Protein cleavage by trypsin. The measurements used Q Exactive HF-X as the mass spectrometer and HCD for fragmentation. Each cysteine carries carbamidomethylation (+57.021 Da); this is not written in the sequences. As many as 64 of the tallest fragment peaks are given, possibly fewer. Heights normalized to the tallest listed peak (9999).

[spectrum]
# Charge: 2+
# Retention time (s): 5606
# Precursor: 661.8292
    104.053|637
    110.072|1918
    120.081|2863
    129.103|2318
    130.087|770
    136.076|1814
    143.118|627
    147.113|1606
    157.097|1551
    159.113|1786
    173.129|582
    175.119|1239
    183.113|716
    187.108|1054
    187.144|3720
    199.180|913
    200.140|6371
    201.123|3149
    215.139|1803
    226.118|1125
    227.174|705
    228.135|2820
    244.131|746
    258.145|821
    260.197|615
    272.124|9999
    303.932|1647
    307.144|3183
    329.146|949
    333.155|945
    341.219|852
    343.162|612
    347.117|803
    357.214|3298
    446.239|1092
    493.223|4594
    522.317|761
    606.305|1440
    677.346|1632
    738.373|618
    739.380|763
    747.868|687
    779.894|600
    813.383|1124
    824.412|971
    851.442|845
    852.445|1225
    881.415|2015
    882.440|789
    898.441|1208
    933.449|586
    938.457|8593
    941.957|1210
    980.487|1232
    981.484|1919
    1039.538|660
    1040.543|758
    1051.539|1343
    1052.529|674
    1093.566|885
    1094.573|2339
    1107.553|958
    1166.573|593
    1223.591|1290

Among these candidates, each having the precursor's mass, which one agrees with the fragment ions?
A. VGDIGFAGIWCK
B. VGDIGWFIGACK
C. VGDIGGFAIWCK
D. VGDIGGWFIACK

Choose C, VGDIGGFAIWCK. Matched b and y ion counts: 10 for A, 8 for B, 12 for C and 9 for D.

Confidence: 0.90
Peak labels: 120.081 -> immonium F | 129.103 -> a2 | 130.087 -> y1-NH3 | 147.113 -> y1 | 157.097 -> b2 | 228.135 -> internal-IGG | 244.131 -> a3 | 272.124 -> b3 | 307.144 -> y2 | 333.155 -> internal-GGFA | 343.162 -> internal-GDIG | 347.117 -> internal-WC | 493.223 -> y3 | 606.305 -> y4 | 677.346 -> y5 | 824.412 -> y6 | 938.457 -> y8 | 1051.539 -> y9 | 1166.573 -> y10 | 1223.591 -> y11